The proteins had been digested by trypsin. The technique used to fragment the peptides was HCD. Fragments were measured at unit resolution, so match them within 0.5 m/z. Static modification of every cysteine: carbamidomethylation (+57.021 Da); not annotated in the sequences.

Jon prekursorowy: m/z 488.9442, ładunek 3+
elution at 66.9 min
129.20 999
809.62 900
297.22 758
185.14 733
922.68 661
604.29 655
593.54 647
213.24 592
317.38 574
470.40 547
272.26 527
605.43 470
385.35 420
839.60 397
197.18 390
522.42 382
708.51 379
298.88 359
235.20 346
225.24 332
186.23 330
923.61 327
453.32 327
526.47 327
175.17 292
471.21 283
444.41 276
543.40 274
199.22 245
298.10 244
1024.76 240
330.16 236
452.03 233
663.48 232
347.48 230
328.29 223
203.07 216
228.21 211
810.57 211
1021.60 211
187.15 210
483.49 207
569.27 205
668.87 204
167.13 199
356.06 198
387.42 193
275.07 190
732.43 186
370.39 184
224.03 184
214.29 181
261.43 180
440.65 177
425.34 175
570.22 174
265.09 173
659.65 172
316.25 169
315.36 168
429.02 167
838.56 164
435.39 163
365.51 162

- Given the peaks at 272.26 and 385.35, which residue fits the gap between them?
  The match is leucine or isoleucine (L/I): gap 113.09, residue mass 113.08.

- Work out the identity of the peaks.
  175.17,y1 +R
272.26,y2 +P
385.35,y3 +L
522.42,y4 +H
593.54,y5 +A
708.51,y6 +D
809.62,y7 +T
922.68,y8 +L
1021.60,y9 +V
668.87,y12++ +LSD
444.41,b4
543.40,b5 +V
225.24,b2-NH3
370.39,b7-H2O++
810.57,y7 iso1
923.61,y8 iso1

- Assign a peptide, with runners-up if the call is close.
  KLSDVLTDAHLPR
Certainty: firm

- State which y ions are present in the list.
  y1, y2, y3, y4, y5, y6, y7, y8, y9 and y12.

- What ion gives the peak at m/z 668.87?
  m/z 668.87 represents y12++, namely the last 12 residues (LSDVLTDAHLPR), charge 2+.

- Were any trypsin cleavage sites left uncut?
  1 left uncut: after K1.